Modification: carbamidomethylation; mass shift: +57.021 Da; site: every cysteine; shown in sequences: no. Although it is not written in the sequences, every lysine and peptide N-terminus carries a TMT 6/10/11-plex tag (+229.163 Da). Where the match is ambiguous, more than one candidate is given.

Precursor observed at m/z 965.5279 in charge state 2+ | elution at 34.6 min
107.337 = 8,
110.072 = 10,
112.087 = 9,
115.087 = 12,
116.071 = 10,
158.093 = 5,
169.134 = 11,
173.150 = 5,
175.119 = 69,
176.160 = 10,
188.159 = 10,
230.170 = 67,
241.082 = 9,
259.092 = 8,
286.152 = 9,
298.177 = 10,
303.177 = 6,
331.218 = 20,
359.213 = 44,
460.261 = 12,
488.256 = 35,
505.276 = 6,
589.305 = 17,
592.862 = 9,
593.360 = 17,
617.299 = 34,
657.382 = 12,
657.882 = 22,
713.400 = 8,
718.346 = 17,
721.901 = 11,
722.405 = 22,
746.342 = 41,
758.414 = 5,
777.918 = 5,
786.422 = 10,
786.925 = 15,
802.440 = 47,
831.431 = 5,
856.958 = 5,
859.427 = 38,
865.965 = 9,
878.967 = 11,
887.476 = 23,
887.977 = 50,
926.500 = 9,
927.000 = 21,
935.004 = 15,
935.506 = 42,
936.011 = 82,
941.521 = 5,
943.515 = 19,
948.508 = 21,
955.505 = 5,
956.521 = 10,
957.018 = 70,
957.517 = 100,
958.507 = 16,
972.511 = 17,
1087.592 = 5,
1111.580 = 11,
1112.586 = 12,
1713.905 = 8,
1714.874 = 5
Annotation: 175.12 = y1 +R, 303.18 = y2 +Q, 505.28 = y4 +TT, 802.44 = y7 +PVT, 592.86 = y10^2+ +LLR, 657.38 = y11^2+ +E, 721.90 = y12^2+ +E, 786.42 = y13^2+ +E, 359.21 = b1 +E, 488.26 = b2 +E, 617.30 = b3 +E, 746.34 = b4 +E, 859.43 = b5 +L, 972.51 = b6 +L, 713.40 = b10^2+, 158.09 = y1-NH3, 286.15 = y2-NH3, 941.52 = y8-NH3, 777.92 = y13-NH3^2+, 1111.58 = b7-NH3, 331.22 = a1, 460.26 = a2, 589.31 = a3, 718.35 = a4, 831.43 = a5, 956.52 = parent-H2O^2+, 957.02 = parent-NH3^2+, 241.08 = internal EE-H2O, 259.09 = internal EE, 298.18 = internal PVT, 112.09 = imm R-NH3, 230.17 = whole tag, 786.93 = y13^2+ iso1, 957.52 = parent-NH3^2+ iso1, 1112.59 = b7-NH3 iso1
ID: EEEELLRPVTTTQR
Assignment confidence: 99%
Modifications: only the fixed ones | Theoretical neutral mass: 1929.0370 Da | Error: +2.2 ppm | Bond coverage: 10 of 13 | Protein: Titin (Ttn, A2ASS6) | Observed mass: 1929.041 Da

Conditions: The sample material stems from Mus musculus. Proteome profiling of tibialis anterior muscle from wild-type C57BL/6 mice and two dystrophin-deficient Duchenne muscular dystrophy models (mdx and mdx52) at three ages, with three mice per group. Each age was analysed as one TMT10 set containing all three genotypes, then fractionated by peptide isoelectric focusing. Sample conditions: strain: C57BL/6 background; material: tibialis anterior muscle; health: mixed: healthy and Duchenne muscular dystrophy models; time: 80 weeks of age; multiplexed genotypes: wild type, mdx, mdx52 (3 mice each); fraction: IEF fraction 48. Protein digestion was performed with trypsin. Setup: Q Exactive, HCD.